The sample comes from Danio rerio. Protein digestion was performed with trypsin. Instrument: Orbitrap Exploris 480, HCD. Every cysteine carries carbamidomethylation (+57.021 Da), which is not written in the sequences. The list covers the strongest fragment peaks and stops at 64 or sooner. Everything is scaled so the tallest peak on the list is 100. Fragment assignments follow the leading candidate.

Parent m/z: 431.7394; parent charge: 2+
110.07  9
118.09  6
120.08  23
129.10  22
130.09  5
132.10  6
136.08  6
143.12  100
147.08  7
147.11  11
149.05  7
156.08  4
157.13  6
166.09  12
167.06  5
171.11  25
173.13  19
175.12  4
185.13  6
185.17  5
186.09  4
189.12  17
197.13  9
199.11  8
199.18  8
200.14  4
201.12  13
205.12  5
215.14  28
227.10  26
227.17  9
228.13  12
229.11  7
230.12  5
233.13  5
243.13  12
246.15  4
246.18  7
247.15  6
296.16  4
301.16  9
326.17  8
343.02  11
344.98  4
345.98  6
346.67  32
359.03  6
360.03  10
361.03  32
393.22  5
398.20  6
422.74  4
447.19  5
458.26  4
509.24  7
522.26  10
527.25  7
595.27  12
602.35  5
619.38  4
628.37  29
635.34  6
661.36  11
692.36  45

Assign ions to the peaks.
{"147.11": "y1", "246.18": "y2", "393.22": "y3", "522.26": "y4", "635.34": "y5", "692.36": "y6", "171.11": "b2", "228.13": "b3", "129.10": "y1-H2O", "130.09": "y1-NH3", "458.26": "y4-CH4SO", "628.37": "y6-CH4SO", "143.12": "a2", "200.14": "a3", "422.74": "precursor-H2O²⁺", "447.19": "int. GLEM[Oxidation]"}

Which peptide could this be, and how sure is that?
* GLGLEM[Oxidation]VK (secure, 99%)

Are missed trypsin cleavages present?
There are none.

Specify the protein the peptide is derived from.
Uncharacterized protein isoform X1 (zgc:112146, A0AC58IR74), residues 37 to 44 (other genes whose proteins hold it: 3).